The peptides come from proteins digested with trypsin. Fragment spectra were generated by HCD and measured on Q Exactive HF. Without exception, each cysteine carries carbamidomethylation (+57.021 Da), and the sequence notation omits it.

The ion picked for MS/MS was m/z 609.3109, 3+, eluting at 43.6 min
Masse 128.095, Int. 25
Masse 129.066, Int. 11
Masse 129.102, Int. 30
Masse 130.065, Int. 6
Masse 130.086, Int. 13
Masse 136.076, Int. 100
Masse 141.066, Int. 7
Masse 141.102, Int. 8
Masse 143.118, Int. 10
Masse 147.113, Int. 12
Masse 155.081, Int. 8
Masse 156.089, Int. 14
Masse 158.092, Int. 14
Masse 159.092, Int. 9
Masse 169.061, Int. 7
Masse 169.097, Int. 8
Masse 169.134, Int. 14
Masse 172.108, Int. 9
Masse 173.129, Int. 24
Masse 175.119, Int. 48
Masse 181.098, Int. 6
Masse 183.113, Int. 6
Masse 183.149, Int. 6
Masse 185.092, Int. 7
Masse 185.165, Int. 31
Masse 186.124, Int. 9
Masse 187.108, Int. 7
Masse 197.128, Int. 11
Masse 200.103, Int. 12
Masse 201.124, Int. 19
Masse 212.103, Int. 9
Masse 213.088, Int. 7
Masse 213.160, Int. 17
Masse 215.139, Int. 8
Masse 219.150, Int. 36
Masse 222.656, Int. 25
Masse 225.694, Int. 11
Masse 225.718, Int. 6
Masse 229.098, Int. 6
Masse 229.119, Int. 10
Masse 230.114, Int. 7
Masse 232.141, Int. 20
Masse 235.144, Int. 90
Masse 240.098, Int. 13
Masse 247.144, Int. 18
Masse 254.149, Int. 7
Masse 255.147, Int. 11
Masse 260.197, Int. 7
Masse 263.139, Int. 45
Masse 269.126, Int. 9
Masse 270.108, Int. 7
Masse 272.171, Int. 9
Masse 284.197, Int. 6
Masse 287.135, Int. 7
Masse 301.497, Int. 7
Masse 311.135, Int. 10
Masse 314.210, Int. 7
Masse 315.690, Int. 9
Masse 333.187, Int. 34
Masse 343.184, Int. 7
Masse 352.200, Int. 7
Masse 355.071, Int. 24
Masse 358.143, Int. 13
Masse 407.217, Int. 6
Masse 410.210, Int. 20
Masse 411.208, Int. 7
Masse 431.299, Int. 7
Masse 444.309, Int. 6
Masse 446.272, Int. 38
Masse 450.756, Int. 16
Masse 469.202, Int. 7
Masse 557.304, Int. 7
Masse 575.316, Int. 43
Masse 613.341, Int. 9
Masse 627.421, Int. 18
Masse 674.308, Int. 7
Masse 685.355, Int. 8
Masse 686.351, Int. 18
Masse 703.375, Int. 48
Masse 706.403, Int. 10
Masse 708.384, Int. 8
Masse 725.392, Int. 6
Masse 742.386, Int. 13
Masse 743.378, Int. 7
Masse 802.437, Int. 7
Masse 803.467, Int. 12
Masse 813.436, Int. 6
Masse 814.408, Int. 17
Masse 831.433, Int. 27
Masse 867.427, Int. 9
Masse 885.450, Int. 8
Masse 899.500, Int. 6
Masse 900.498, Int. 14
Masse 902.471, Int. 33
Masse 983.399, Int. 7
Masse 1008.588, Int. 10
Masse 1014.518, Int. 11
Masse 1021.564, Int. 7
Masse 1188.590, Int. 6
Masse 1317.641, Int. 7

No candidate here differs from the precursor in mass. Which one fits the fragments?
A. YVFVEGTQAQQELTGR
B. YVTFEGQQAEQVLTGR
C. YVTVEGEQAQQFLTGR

Pick A, YVFVEGTQAQQELTGR. Matched b and y ions per candidate: 12 for A, 6 for B and 5 for C.

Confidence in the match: confident, 99%
Assignments:
136.08 imm(Y)
158.09 y1-NH3
172.11 int QA-CO
175.12 y1
197.13 int LT-H2O
200.10 int QA
201.12 int VE-CO
212.10 int TQ-H2O
215.14 int LT
219.15 int VF-CO
229.12 int VE
230.11 int TQ
232.14 y2
235.14 a2
247.14 int VF
263.14 b2
269.13 int GTQ-H2O
287.14 int GTQ
333.19 y3
343.18 y6-H2O++
407.22 y7-H2O++
410.21 b3
446.27 y4
557.30 y5-H2O
575.32 y5
686.35 y6-NH3
703.38 y6
814.41 y7-NH3
831.43 y7
885.45 y8-NH3
902.47 y8
1188.59 y11
1317.64 y12